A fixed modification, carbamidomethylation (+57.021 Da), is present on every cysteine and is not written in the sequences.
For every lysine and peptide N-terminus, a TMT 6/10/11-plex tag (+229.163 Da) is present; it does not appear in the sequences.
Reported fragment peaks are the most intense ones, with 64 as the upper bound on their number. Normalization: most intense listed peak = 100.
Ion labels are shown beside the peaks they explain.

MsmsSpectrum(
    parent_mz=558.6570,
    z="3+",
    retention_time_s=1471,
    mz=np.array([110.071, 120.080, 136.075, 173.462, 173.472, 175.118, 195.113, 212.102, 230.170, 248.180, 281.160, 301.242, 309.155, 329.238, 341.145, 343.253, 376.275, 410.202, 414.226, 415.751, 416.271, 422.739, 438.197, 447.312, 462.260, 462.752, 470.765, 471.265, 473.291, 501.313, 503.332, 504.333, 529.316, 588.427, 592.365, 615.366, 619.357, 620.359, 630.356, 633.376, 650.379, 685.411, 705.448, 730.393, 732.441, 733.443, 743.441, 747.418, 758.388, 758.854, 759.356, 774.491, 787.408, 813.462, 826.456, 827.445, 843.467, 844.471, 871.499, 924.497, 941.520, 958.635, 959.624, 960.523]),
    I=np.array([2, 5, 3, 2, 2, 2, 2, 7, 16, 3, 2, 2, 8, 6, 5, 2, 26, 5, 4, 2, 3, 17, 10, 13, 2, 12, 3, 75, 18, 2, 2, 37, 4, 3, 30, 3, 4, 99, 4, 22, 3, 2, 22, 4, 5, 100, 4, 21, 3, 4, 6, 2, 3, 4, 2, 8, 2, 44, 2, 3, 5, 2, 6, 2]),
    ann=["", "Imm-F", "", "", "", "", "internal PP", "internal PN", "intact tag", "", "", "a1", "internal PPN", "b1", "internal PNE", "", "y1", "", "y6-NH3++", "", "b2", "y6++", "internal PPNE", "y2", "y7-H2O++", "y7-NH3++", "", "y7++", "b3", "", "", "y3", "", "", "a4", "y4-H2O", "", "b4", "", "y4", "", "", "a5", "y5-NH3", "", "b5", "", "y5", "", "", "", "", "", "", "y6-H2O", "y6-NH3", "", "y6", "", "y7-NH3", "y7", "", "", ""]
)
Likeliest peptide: VSGFLPPNEGAK
How sure: almost certain
Runners-up: none
Molecular formula: C71[13C]8H126N16[15N]2O21; Theoretical neutral mass: 1672.9554 Da; Precursor mass error: -3.7 ppm; Intensity explained: 87%; Bonds covered: 11 of 11; Protein: Malate dehydrogenase (CTHT_0070260, G0SHJ7); Residues: 54-65; Protein's organism: Chaetomium thermophilum; Order not fixed by the main ion series: none

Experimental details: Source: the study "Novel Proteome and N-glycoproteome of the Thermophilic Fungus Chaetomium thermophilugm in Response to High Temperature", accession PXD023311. The sample under study is from Thermochaetoides thermophila. Sample details: strain: CGMCC 3.17990; material: mycelium; medium: CCM medium; time: 3 days growth; temperature: 30, 50 and 55 °C mixed in one TMT set; fraction: 12. Digestion protease: trypsin. Run on Q Exactive Plus, fragmented with HCD.